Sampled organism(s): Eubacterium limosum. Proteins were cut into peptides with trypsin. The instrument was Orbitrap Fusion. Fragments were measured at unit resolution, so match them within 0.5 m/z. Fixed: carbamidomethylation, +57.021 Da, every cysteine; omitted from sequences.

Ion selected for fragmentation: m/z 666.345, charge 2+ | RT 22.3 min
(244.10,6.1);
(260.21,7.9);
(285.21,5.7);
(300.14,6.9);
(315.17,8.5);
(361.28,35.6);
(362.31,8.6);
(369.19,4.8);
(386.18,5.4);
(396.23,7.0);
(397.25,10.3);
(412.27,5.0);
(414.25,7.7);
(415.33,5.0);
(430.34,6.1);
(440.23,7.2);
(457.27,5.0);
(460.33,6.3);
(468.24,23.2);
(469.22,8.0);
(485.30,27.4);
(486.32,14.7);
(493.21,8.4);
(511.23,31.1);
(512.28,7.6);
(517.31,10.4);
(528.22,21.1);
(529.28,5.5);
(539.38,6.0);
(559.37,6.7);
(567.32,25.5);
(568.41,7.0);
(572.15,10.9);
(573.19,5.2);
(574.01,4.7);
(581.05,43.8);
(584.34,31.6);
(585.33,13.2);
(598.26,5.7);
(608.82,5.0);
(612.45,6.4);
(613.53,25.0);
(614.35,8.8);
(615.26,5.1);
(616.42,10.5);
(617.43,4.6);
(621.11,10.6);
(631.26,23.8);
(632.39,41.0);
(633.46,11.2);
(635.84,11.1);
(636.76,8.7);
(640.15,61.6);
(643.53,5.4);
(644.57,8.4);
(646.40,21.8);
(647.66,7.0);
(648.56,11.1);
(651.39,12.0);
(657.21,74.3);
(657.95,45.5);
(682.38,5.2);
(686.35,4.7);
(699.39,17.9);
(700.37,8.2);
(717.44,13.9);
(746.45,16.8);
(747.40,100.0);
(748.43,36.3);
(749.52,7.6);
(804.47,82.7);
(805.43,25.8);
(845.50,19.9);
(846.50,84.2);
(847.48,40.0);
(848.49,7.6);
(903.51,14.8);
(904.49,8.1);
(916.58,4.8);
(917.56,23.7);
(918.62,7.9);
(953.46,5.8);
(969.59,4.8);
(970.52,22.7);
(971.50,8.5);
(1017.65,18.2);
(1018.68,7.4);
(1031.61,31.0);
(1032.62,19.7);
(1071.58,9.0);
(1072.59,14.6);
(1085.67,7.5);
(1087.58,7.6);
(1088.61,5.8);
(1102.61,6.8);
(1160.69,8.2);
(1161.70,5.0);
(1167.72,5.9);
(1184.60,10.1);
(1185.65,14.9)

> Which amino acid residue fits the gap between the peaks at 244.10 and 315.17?
They sit 71.07 apart, and that matches alanine (A) (residue mass 71.04).

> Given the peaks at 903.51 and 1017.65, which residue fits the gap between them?
The distance between the peaks is 114.14, which fits the residue mass of asparagine (N), 114.04.

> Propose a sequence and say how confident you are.
GGEANVSASEGIIK
Reliability: secure

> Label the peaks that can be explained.
244.10 = b3, 260.21 = y2, 315.17 = b4, 430.34 = y4, 511.23 = b6-NH3, 512.28 = b6-NH3 M+1, 528.22 = b6, 529.28 = b6 M+1, 559.37 = y5, 598.26 = b7-NH3, 646.40 = y6, 657.21 = precursor-H2O²⁺, 686.35 = b8, 699.39 = y7-H2O, 700.37 = y7-H2O M+1, 717.44 = y7, 804.47 = y8, 805.43 = y8 M+1, 903.51 = y9, 904.49 = y9 M+1, 1017.65 = y10, 1018.68 = y10 M+1, 1071.58 = y11-NH3, 1072.59 = b12, 1167.72 = b13-H2O, 1185.65 = b13